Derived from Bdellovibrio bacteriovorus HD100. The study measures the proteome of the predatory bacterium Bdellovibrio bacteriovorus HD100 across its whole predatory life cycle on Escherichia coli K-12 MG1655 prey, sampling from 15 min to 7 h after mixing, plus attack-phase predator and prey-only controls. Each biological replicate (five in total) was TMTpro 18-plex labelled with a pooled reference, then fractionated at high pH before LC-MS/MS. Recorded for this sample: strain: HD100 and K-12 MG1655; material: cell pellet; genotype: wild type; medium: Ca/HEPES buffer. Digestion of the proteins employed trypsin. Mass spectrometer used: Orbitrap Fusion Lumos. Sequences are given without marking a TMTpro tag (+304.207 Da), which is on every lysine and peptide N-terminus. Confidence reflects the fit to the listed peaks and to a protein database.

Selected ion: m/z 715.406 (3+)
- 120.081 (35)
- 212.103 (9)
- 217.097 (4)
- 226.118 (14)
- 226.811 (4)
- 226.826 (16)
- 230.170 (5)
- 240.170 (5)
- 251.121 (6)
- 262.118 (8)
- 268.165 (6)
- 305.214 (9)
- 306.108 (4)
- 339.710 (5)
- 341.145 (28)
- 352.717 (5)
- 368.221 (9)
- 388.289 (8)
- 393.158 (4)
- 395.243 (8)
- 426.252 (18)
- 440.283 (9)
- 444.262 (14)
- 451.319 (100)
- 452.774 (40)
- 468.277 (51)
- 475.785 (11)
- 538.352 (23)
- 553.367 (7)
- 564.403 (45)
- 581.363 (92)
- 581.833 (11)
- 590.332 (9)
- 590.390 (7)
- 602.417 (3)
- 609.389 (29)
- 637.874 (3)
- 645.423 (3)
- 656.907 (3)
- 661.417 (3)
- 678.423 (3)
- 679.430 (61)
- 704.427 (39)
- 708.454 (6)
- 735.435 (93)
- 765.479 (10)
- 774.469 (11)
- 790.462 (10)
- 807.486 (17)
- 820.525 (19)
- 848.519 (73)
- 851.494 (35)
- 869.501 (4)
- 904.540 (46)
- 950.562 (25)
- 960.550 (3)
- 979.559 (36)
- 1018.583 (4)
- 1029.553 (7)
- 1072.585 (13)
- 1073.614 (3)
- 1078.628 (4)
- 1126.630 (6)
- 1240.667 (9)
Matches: {"YLPGIMFNPQDIK": "firm"}
PTMs: only the fixed ones
Explained intensity: 71%
Bond coverage: 11 of 12
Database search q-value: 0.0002
Protein match: SCO1/SenC family protein (Bd0285, Q6MR16)
Location: 208-220
Precursor neutral mass: 2143.196 Da
Order taken from the database: P3-G4
Ion assignments:
- 120.081 (35) (F immonium)
- 212.103 (9) (int. NP)
- 217.097 (4) (unassigned)
- 226.118 (14) (int. PQ)
- 226.811 (4) (unassigned)
- 226.826 (16) (unassigned)
- 230.170 (5) (unassigned)
- 240.170 (5) (unassigned)
- 251.121 (6) (unassigned)
- 262.118 (8) (int. FN)
- 268.165 (6) (int. LPG)
- 305.214 (9) (intact tag)
- 306.108 (4) (unassigned)
- 339.710 (5) (unassigned)
- 341.145 (28) (int. PQD)
- 352.717 (5) (unassigned)
- 368.221 (9) (unassigned)
- 388.289 (8) (unassigned)
- 393.158 (4) (int. MFN)
- 395.243 (8) (y4-H2O 2+)
- 426.252 (18) (unassigned)
- 440.283 (9) (a1)
- 444.262 (14) (y5-NH3 2+)
- 451.319 (100) (y1)
- 452.774 (40) (y5 2+)
- 468.277 (51) (b1)
- 475.785 (11) (unassigned)
- 538.352 (23) (unassigned)
- 553.367 (7) (a2)
- 564.403 (45) (y2)
- 581.363 (92) (b2)
- 581.833 (11) (unassigned)
- 590.332 (9) (unassigned)
- 590.390 (7) (unassigned)
- 602.417 (3) (unassigned)
- 609.389 (29) (unassigned)
- 637.874 (3) (unassigned)
- 645.423 (3) (unassigned)
- 656.907 (3) (unassigned)
- 661.417 (3) (y3-H2O)
- 678.423 (3) (unassigned)
- 679.430 (61) (y3)
- 704.427 (39) (unassigned)
- 708.454 (6) (unassigned)
- 735.435 (93) (b4)
- 765.479 (10) (unassigned)
- 774.469 (11) (unassigned)
- 790.462 (10) (y4-NH3)
- 807.486 (17) (y4)
- 820.525 (19) (a5)
- 848.519 (73) (b5)
- 851.494 (35) (unassigned)
- 869.501 (4) (unassigned)
- 904.540 (46) (y5)
- 950.562 (25) (unassigned)
- 960.550 (3) (unassigned)
- 979.559 (36) (b6)
- 1018.583 (4) (y6)
- 1029.553 (7) (unassigned)
- 1072.585 (13) (unassigned)
- 1073.614 (3) (unassigned)
- 1078.628 (4) (unassigned)
- 1126.630 (6) (b7)
- 1240.667 (9) (b8)